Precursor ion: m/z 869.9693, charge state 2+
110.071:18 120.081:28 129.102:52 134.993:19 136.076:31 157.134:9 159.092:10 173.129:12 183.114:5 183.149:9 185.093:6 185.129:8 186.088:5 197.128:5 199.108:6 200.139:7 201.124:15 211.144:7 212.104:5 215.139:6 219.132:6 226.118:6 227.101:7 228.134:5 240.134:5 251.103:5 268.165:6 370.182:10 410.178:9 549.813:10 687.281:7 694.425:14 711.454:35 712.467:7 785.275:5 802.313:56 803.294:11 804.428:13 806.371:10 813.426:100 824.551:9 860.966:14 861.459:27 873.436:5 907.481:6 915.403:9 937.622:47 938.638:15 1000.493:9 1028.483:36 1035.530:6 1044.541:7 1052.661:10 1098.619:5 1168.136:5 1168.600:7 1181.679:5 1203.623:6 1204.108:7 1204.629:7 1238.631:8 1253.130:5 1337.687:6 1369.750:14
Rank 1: [Acetyl]-GNRGMEDLIPLVNRL, 99%
Formula: C74H127N23O23S
Calculated mass: 1737.9196 Da
Error: +2.6 ppm
Intensity explained: 40%
Bonds covered: 9 of 14
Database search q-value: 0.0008
Protein: Dynamin-1 (DNM1, Q05193)
Protein's organism: Homo sapiens
Observed mass: 1737.924 Da
Order taken from the database: G1-R3, G4-M5, P10-L11, N13-R14
Fragment annotation:
186.088 a2
370.182 b3
410.178 b4-NH3
687.281 b6
694.425 y6-NH3
711.454 y6
785.275 b7-NH3
802.313 b7
804.428 b14++
824.551 y7
860.966 precursor-H2O++
861.459 precursor-NH3++
915.403 b8
937.622 y8
1000.493 a9
1028.483 b9
1052.661 y9
1181.679 y10
1238.631 b11
1337.687 b12
1369.750 y12

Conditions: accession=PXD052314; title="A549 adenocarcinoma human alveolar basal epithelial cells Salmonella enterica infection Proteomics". Species listed for the study: Escherichia coli and Homo sapiens. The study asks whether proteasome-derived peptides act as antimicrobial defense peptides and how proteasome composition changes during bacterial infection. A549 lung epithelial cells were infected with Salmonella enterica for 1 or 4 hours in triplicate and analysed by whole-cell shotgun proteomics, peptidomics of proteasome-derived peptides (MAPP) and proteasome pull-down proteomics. Conditions of this sample: strain: A549; material: cells. No digest: the peptides were measured without adding a protease. Which instrument and fragmentation? Orbitrap Exploris 480 and HCD.